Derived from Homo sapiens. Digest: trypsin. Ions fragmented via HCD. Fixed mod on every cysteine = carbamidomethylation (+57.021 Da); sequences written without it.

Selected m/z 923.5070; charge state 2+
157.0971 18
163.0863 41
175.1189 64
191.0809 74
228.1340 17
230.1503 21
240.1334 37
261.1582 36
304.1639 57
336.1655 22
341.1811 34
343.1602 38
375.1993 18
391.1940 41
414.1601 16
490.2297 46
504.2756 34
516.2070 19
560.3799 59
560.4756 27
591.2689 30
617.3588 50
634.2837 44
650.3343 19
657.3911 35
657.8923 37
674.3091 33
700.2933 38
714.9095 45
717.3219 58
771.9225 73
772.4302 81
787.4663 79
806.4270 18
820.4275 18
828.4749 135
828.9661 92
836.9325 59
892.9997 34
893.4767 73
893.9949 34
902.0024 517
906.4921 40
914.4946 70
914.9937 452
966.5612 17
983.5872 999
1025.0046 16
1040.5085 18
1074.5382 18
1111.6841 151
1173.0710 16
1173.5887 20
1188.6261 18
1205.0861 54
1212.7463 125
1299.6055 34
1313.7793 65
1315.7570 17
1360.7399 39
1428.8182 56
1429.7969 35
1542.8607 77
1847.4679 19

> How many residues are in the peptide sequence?
The peptide has 16 residues.

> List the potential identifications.
(+43.01)-FLNDTTKPVGLLLSER, 99%

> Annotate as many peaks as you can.
y1 175.1189; y3 391.1940; y4 504.2756; y5 617.3588; y7 787.4663; y9 983.5872; y10 1111.6841; y11 1212.7463; y12 1313.7793; y12++ 657.3911; y13 1428.8182; y13++ 714.9095; y15++ 828.4749; b1 191.0809; b2 304.1639; b5 634.2837; b14 1542.8607; b14++ 771.9225; y9-NH3 966.5612; b4-NH3 516.2070; b6-H2O 717.3219; a1 163.0863; p-H2O++ 914.4946; p-NH3++ 914.9937; internal VG 157.0971; internal LN 228.1340; internal TK 230.1503; internal LND 343.1602; y12++ isotope 657.8923; b14++ isotope 772.4302

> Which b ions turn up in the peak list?
b1, b2, b5 and b14.

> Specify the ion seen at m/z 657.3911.
Peak at m/z 657.3911, assigned y12++: the last 12 residues (TTKPVGLLLSER), charge 2+.